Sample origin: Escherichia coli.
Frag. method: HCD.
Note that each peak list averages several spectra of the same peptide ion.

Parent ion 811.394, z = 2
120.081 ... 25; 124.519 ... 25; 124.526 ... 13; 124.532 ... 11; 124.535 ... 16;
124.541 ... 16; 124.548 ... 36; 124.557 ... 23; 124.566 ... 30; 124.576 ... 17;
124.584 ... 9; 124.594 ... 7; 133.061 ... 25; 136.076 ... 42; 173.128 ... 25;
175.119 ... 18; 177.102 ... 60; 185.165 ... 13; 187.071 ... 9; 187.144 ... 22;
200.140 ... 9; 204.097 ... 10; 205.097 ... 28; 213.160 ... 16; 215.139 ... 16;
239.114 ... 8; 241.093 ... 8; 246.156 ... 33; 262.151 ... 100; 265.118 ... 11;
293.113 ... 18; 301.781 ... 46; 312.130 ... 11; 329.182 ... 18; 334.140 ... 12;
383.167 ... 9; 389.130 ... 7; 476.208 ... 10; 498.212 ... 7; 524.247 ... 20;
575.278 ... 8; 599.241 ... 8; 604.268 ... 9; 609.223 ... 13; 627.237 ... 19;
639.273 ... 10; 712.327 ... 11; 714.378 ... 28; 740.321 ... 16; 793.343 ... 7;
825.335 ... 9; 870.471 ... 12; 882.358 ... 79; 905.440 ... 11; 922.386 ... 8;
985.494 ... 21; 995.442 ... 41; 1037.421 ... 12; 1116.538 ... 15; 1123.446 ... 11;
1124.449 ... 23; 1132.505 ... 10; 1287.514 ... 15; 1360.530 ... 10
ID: TLNLQDYGIAAGNSAN [very likely, 90%]
PTMs: none
Calculated mass: 1620.7744 Da
Intensity explained: 13%
Cleavages seen: 6 of 15
Protein match: Cytosine deaminase (codA, P25524)
Protein's organism: Escherichia coli
Residues whose order the peaks leave open: T1-L2, L4-G8, A10-S14
Fragment ions:
y1: 133.061
Y immonium: 136.076
y2-NH3: 187.071
a2: 187.144
y2: 204.097
b2: 215.139
b3: 329.182
y7: 604.268
b8: 905.440